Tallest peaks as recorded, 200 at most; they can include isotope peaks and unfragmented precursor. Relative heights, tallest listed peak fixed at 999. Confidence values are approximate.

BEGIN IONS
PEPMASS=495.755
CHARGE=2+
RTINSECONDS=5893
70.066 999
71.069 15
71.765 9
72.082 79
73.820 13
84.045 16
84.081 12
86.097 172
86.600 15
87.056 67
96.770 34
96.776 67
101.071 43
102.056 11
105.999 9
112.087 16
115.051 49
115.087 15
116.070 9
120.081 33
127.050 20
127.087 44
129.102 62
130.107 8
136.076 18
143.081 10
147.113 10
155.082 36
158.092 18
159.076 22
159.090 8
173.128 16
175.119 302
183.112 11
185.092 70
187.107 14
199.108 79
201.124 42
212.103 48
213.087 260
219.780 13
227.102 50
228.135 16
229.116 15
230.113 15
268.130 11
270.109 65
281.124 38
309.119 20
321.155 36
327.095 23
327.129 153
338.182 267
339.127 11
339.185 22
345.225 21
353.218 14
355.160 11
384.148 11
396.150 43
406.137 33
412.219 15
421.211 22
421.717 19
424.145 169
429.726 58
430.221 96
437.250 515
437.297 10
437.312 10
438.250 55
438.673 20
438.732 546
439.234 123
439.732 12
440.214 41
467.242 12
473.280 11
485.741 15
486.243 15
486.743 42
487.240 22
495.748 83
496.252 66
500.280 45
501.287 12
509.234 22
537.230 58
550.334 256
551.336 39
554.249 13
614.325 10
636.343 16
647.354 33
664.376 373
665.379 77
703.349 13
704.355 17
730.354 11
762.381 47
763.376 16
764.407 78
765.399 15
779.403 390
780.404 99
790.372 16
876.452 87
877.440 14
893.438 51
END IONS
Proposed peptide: GGPDNLVYR [almost certain, 99%]
Chemical formula: C43H67N13O14 | Monoisotopic mass: 989.4930 Da | Matched intensity: 80% | Bond coverage: 8 of 8 | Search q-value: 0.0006 | Observed mass: 989.495 Da | Order not fixed by the main ion series: none
Peaks accounted for:
175.119 → y1 +R
338.182 → y2 +Y
437.250 → y3 +V
550.334 → y4 +L
664.376 → y5 +N
779.403 → y6 +D
876.452 → y7 +P
438.732 → y7++
467.242 → y8++ +G
115.051 → b2 +GG
212.103 → b3 +P
327.129 → b4 +D
158.092 → y1-NH3
321.155 → y2-NH3
647.354 → y5-NH3
762.381 → y6-NH3
429.726 → y7-H2O++
430.221 → y7-NH3++
309.119 → b4-H2O
424.145 → b5-NH3
537.230 → b6-NH3
87.056 → a2
486.743 → prec-H2O++
127.087 → int GP-CO
155.082 → int GP
185.092 → int PD-CO
213.087 → int PD
228.135 → int NL
270.109 → int GPD
384.148 → int GPDN
440.214 → int PDNL
70.066 → immonium P
72.082 → immonium V
86.097 → immonium L/I
112.087 → immonium R-NH3
136.076 → immonium Y
71.069 → immonium P 13C
339.185 → y2 13C
438.250 → y3 13C
439.234 → y7++ 13C
439.732 → y7++ 13C2
487.240 → prec-H2O++ 13C
551.336 → y4 13C
665.379 → y5 13C
780.404 → y6 13C

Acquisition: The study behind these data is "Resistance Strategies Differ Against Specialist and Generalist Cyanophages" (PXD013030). Cleaved with trypsin. Mass spectrometer Q Exactive, fragmentation HCD.